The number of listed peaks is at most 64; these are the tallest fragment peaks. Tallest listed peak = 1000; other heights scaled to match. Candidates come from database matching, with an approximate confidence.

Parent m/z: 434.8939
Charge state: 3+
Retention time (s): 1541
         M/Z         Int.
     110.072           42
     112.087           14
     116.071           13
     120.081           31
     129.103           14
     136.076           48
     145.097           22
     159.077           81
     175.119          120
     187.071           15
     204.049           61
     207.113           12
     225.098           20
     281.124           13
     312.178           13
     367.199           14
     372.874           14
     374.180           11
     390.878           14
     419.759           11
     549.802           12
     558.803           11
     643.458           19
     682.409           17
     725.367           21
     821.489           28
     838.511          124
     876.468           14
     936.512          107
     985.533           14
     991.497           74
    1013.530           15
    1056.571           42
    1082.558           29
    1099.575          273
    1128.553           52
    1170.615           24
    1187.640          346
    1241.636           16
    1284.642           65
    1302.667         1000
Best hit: DAYDRLTRHR (0.99)
Elemental formula: C54H87N21O17 | Theoretical neutral mass: 1301.6589 Da | Precursor error: +0.8 ppm | Share of listed intensity explained: 84% | Bond coverage: 6 of 9 | From protein: Beta-hexosaminidase subunit beta (HEXB, P07686) | Location: 524-533 | Measured neutral mass: 1301.660 Da | Order not shown by the fragments: Y3-D4, L6-R8
Assigned peaks: 110.072: immonium H; 112.087: immonium R-NH3; 136.076: immonium Y; 159.077: a2; 175.119: y1; 187.071: b2; 312.178: y2; 372.874: y8+++; 419.759: y6++; 549.802: y8-H2O++; 558.803: y8++; 682.409: y5; 821.489: y6-NH3; 838.511: y6; 936.512: y7-NH3; 991.497: b8; 1099.575: y8-NH3; 1128.553: b9; 1170.615: y9-NH3; 1187.640: y9; 1302.667: precursor

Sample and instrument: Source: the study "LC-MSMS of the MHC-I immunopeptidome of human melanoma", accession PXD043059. Sample species: Homo sapiens. Sample conditions: extract: MHC class I immunoprecipitated peptides. Enzyme: none (no digestion step). The mass spectrometer used for acquisition was orbitrap.